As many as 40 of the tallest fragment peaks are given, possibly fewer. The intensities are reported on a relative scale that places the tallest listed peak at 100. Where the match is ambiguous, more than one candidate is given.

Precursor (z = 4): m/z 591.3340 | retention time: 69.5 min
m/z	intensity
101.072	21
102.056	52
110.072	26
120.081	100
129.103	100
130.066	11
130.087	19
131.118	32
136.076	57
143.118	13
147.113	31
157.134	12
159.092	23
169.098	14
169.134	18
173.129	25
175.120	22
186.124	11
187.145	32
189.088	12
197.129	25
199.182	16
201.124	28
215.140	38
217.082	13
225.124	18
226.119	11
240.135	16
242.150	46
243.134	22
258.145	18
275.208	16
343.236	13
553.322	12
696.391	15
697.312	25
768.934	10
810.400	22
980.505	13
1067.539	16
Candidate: LQLETEIEALK[Carbamidomethyl]EELLFMKK - 0.10; alternatively LQLETEIEALKEE[Carbamidomethyl]LLFMKK - 0.05; alternatively LQLETEIEALKE[Carbamidomethyl]ELLFMKK - 0.05; alternatively LQLE[Carbamidomethyl]TEIEALKEELLFMKK - 0.05
Precursor neutral mass: 2361.307 Da
Assignments, taking the likeliest candidate:
101.072	21	immonium Q
102.056	52	immonium E
110.072	26	n/a
120.081	100	immonium F
129.103	100	y1-H2O
130.066	11	n/a
130.087	19	y1-NH3
131.118	32	n/a
136.076	57	n/a
143.118	13	n/a
147.113	31	y1
157.134	12	n/a
159.092	23	n/a
169.098	14	n/a
169.134	18	n/a
173.129	25	n/a
175.120	22	n/a
186.124	11	n/a
187.145	32	n/a
189.088	12	n/a
197.129	25	n/a
199.182	16	n/a
201.124	28	n/a
215.140	38	n/a
217.082	13	n/a
225.124	18	b2-NH3
226.119	11	n/a
240.135	16	n/a
242.150	46	b2
243.134	22	n/a
258.145	18	n/a
275.208	16	y2
343.236	13	n/a
553.322	12	y4
696.391	15	n/a
697.312	25	n/a
768.934	10	n/a
810.400	22	n/a
980.505	13	n/a
1067.539	16	n/a

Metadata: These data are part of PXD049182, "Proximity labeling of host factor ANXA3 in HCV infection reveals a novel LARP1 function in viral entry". The sample: organism: Homo sapiens; hepatitis C virus; strain: Huh7.5; material: cell lysate streptavidin pull-down; extract: biotinylated proteins, streptavidin enrichment, in-gel trypsin digest. Digest: trypsin. Acquisition: HCD on Q Exactive.